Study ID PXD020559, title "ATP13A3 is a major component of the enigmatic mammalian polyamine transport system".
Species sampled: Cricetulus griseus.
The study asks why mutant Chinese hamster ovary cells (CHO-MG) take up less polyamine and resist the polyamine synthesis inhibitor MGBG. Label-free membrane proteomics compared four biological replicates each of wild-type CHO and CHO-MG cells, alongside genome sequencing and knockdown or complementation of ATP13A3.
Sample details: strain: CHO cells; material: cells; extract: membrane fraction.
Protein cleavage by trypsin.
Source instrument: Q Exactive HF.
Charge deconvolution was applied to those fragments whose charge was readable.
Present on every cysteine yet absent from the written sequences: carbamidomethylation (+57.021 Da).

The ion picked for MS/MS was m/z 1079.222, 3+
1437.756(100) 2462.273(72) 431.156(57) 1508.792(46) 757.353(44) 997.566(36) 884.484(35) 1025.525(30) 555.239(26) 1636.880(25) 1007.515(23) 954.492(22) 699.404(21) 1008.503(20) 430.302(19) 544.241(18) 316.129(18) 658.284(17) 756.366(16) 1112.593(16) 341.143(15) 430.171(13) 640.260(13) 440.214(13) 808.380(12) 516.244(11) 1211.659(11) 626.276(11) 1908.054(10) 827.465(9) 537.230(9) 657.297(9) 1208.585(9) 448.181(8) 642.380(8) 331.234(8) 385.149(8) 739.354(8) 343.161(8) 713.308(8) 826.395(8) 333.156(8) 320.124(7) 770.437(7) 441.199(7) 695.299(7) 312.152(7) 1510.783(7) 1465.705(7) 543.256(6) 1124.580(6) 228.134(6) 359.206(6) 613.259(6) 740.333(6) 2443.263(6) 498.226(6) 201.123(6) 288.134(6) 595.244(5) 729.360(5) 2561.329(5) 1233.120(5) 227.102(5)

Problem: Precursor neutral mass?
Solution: Applying (m/z − 1.00728) × 3 yields 3234.644 Da.

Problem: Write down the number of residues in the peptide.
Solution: Length: 33 residues.

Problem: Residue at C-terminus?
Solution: K, lysine.

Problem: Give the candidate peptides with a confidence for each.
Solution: QGFDLNVPGGEVDASLKAPEVDIGGAGPDVALK
Match confidence: confident

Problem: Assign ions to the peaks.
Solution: {"y3": 331.234, "y4": 430.302, "y6": 642.380, "y7": 699.404, "y8": 770.437, "y9": 827.465, "y10": 884.484, "y11": 997.566, "y12": 1112.593, "y13": 1211.659, "y15": 1437.756, "y16": 1508.792, "y17": 1636.880, "y20": 1908.054, "y26": 2462.273, "y27": 2561.329, "b3": 333.156, "b4": 448.181, "b3-NH3": 316.129, "b4-H2O": 430.171, "b4-NH3": 431.156, "b5-H2O": 543.256, "b5-NH3": 544.241, "b6-H2O": 657.297, "b6-NH3": 658.284, "b7-H2O": 756.366, "b7-NH3": 757.353, "internal SL": 201.123, "internal PE": 227.102, "internal LN": 228.134, "internal GFD": 320.124, "internal PGGE": 341.143, "internal DLN": 343.161, "internal PGGEV": 440.214, "internal PEVD": 441.199, "internal PGGEVD": 555.239}

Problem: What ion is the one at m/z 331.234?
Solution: The ion observed at m/z 331.234 is y3. It represents the last 3 residues (ALK), charge 1+.

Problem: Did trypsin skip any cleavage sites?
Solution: 1: after K17.